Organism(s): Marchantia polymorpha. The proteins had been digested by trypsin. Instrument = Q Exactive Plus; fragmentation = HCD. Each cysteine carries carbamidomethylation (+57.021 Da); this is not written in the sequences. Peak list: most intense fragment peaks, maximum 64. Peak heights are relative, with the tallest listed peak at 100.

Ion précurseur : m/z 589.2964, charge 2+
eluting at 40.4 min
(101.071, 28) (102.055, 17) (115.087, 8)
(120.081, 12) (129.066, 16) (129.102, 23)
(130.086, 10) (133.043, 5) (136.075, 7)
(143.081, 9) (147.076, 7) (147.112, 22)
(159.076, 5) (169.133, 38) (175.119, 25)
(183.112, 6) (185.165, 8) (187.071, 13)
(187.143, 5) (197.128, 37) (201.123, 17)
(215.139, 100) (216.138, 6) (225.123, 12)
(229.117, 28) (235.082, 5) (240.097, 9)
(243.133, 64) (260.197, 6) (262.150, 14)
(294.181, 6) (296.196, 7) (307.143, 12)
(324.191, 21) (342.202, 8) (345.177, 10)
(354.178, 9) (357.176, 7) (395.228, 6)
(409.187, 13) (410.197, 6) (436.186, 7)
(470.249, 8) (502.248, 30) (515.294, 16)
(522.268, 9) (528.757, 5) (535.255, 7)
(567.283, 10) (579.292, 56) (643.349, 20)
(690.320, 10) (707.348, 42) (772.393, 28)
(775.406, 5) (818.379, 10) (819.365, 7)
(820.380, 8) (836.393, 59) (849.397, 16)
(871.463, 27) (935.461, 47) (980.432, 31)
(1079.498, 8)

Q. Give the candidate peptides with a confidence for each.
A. {"EIVEQGLM(+15.99)SR": "confident, 99%"}

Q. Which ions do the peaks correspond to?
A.
* 215.139 = a2
* 243.133 = b2
* 836.393 = y7
* 579.292 = y5
* 935.461 = y8
* 707.348 = y6
* 772.393 = y7-CH4SO
* 229.117 = int(VE)
* 101.071 = Imm-Q
* 871.463 = y8-CH4SO
* 175.119 = y1
* 324.191 = b3-H2O
* 643.349 = y6-CH4SO
* 102.055 = a1
* 201.123 = int(VE-CO)
* 515.294 = y5-CH4SO
* 262.150 = y2
* 409.187 = y3
* 225.123 = b2-H2O
* 818.379 = y7-H2O
* 345.177 = y6-H2O 2+
* 690.320 = y6-NH3
* 354.178 = y6 2+
* 522.268 = y4
* 342.202 = b3
* 819.365 = y7-NH3
* 357.176 = int(VEQ)

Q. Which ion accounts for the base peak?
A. At m/z 215.139: a2, corresponding to the first 2 residues (EI), charge 1+, minus CO.

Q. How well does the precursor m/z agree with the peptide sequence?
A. Computed m/z 589.2977, giving -2.2 ppm error.

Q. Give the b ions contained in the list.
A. b2 and b3.